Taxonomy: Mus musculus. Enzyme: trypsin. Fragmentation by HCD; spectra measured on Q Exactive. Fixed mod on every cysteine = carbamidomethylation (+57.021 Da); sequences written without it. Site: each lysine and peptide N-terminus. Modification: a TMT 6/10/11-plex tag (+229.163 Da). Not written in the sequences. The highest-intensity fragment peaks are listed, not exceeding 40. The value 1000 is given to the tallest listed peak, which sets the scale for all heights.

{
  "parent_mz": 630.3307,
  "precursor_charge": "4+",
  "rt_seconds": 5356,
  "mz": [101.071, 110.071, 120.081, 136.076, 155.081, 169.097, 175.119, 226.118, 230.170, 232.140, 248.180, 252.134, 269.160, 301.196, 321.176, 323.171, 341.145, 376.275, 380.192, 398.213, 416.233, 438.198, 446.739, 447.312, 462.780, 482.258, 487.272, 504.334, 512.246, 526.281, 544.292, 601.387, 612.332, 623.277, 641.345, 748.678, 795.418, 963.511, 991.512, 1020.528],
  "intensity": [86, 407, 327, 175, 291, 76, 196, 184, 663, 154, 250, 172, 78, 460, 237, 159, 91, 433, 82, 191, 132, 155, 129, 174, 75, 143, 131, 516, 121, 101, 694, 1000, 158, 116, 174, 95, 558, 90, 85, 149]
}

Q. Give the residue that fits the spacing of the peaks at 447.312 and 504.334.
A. Peak-to-peak difference 57.022; matches glycine (G), residue mass 57.021.

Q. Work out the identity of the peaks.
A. y1+ 376.275; y2+ 447.312; y3+ 504.334; y4+ 601.387; y4++ 301.196; y11++ 612.332; b2+ 416.233; b3+ 487.272; b4+ 544.292; b5+ 641.345; b7+ 795.418; b9+ 963.511; b10+ 1020.528; b4-H2O+ 526.281; internal-GP 155.081; internal-PA 169.097; internal-QP 226.118; internal-GPP 252.134; internal-AGPP 323.171; internal-PGAD 341.145; internal-PGPAG 380.192; internal-PPGAD 438.198; imm Q 101.071; imm F 120.081; whole tag 230.170

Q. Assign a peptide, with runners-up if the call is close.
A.
  GEAGPPGPAGFAGPPGADGQPGAK (near certain, 99%)